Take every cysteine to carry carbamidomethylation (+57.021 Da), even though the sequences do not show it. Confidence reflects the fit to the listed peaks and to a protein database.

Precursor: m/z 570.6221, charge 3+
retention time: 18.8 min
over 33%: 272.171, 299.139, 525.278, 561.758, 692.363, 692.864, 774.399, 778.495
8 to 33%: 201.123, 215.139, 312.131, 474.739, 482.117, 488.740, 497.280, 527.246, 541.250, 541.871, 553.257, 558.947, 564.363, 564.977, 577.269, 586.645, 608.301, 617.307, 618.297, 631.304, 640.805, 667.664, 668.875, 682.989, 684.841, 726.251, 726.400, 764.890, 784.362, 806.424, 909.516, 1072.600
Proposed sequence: YYSSHYMTLVVQSK(+4.03)
Match confidence: 65%
Observed mass: 1708.844 Da
Identified fragments: a2 at 299.14 | y5 at 564.36 | y12^2+ at 692.36 | y12^2+ isotope at 692.86 | y13-H2O^2+ at 764.89 | y7 at 778.50 | y9 at 1072.60

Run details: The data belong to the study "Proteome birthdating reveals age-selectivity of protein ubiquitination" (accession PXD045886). Organism(s): Homo sapiens. Recorded for this sample: treatment: vehicle (DMSO). The peptides result from digestion with trypsin. Instrument and fragmentation method: Orbitrap Fusion Lumos, HCD.